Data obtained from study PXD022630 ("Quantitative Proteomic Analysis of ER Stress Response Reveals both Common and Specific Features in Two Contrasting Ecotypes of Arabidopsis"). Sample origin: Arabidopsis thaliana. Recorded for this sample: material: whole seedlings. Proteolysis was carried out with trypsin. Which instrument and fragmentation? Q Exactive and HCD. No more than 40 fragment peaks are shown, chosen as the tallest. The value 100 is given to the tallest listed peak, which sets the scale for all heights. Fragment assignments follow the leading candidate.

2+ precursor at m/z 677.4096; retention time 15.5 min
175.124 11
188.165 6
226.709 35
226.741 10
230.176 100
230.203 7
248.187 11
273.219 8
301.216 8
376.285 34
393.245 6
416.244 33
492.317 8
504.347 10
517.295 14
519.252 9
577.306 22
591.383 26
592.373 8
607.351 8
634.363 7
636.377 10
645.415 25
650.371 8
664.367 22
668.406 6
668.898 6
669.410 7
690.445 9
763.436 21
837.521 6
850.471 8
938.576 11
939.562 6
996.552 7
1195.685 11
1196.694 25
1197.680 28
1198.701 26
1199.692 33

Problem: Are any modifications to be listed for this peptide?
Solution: Yes. To report: a TMT 6/10/11-plex tag on the N-terminus, deamidation on N2 and a TMT 6/10/11-plex tag on K8.

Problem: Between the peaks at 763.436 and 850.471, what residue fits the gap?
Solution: gap=87.035; residue=serine (S); residue mass=87.032

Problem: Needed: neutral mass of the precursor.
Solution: 1352.805 Da; that is (m/z − 1.00728) times 2.

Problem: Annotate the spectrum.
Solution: 376.29 (y1 +K(tmt)) | 504.35 (y2 +Q) | 591.38 (y3 +S) | 690.45 (y4 +V) | 837.52 (y5 +F) | 938.58 (y6 +T) | 301.22 (b1 +(tmt)-A) | 416.24 (b2 +N(deam)) | 517.30 (b3 +T) | 664.37 (b4 +F) | 763.44 (b5 +V) | 850.47 (b6 +S) | 273.22 (a1) | 636.38 (a4) | 668.41 (precursor-H2O²⁺) | 668.90 (precursor-NH3²⁺) | 230.18 (cleaved tag) | 669.41 (precursor-NH3²⁺ 13C)

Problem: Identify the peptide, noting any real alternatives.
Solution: (tmt)-AN(deam)TFVSQK(tmt) - 90%

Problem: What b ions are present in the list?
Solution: b1, b2, b3, b4, b5 and b6.